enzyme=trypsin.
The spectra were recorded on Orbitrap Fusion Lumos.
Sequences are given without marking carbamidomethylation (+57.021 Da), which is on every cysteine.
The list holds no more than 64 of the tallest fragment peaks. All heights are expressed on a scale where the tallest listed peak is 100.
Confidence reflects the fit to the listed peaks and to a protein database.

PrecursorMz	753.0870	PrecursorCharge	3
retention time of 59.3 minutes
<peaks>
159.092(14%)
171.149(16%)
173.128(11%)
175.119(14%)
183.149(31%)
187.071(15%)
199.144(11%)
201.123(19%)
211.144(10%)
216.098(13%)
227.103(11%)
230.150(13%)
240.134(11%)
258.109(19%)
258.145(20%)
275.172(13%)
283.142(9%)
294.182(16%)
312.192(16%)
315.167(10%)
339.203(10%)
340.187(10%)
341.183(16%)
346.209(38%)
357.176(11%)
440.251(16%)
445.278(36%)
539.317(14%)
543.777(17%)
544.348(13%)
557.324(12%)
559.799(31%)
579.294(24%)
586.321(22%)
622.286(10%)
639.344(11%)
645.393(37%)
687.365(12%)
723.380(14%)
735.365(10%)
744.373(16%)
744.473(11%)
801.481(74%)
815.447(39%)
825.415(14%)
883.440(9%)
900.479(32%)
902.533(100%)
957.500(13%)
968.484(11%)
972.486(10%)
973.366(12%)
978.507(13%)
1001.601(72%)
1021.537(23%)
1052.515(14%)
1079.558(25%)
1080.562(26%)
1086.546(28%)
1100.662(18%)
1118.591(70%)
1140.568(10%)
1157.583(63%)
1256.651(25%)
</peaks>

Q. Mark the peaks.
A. 171.149 (int(VV-CO)); 173.128 (int(VT-CO)); 187.071 (int(GE)); 199.144 (int(VV)); 201.123 (int(VT)); 216.098 (int(TN)); 230.150 (b2+); 258.109 (int(EQ)); 258.145 (y2-NH3+); 275.172 (y2+); 315.167 (int(VTN)); 341.183 (b3-H2O+); 346.209 (y3+); 357.176 (int(EQV)); 445.278 (y4+); 543.777 (b10++); 544.348 (y5+); 579.294 (b11++); 586.321 (b5+); 645.393 (y6+); 687.365 (b6+); 801.481 (y8+); 900.479 (b8+); 902.533 (y9+); 957.500 (b9+); 1001.601 (y10+); 1086.546 (b10+); 1100.662 (y11+); 1157.583 (b11+); 1256.651 (b12+)

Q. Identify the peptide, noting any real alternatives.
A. TKEQVTNVGEAVVTGVTVVAQK
Chance of being right: 99%

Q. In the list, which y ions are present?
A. y2, y3, y4, y5, y6, y8, y9, y10 and y11.

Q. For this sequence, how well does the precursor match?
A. That is an error of +2.9 ppm, since the calculated m/z is 753.0848.